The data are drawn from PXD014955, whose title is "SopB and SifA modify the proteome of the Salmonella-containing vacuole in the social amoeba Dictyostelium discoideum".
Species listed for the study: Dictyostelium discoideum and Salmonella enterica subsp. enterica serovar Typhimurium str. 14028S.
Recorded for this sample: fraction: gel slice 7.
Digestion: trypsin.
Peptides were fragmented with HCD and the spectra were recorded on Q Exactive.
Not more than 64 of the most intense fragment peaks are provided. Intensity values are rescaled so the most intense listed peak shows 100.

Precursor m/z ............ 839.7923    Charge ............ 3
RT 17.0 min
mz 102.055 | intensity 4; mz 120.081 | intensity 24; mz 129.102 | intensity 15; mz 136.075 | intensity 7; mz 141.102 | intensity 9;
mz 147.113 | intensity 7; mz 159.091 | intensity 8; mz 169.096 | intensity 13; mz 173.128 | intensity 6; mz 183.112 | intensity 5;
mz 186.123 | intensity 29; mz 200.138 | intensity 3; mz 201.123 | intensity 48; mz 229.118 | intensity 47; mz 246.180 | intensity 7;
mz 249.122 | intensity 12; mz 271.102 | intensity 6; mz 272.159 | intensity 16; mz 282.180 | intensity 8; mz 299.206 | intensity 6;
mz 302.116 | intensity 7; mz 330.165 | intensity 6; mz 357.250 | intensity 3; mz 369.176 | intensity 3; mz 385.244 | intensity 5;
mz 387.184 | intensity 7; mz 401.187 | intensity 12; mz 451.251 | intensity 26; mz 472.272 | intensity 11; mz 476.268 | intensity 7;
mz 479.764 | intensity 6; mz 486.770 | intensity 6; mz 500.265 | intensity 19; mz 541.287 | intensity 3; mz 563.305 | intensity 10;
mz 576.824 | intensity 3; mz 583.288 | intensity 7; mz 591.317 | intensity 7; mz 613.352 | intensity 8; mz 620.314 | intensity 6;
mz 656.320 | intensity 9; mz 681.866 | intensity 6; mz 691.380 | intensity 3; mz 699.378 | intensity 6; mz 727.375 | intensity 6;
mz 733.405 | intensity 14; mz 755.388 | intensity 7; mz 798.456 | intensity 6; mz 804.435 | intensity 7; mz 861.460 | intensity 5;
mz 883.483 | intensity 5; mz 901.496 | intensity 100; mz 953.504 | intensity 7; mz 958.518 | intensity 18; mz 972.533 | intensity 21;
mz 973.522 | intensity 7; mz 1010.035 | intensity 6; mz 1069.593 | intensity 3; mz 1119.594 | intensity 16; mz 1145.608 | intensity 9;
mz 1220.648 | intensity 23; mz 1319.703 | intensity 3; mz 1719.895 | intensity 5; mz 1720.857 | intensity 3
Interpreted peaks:
  147.113 y1 +K
  246.180 y2 +V
  476.268 y4 +TE
  563.305 y5 +S
  733.405 y7 +GL
  804.435 y8 +A
  901.496 y9 +P
  451.251 y9^2+
  972.533 y10 +A
  486.770 y10^2+
  1119.594 y11 +F
  1220.648 y12 +T
  1319.703 y13 +V
  1719.895 y17
  229.118 b2 +VE
  330.165 b3 +T
  387.184 b4 +G
  500.265 b5 +I
  613.352 b6 +I
  798.456 b7 +K[+57.0215]
  129.102 y1-H2O
  883.483 y9-H2O
  369.176 b4-H2O
  541.287 b10-H2O^2+
  591.317 b11-NH3^2+
  691.380 b13-NH3^2+
  201.123 a2
  472.272 a5
  141.102 int AP-CO
  169.096 int AP
  249.122 int TF
  272.159 int TGI
  299.206 int IK[+57.0215]
  302.116 int PGM[+15.9949]
  385.244 int TGII
  401.187 int PGM[+15.9949]V
  102.055 imm E
  120.081 imm F
Match: VETGIIK[+57.0215]PGM[+15.9949]VVTFAPAGLSTEVK
Confidence in the match: very likely
Modifications: carbamidomethylation on K7 and oxidation on M10
Elemental formula: C113H189N27O35S
Calculated mass: 2516.3560 Da
Error: -0.4 ppm
Explained intensity: 74%
Bond coverage: 17 of 23
Observed mass: 2516.355 Da
Order taken from the database: V1-E2, P8-V11, G18-L19, T21-E22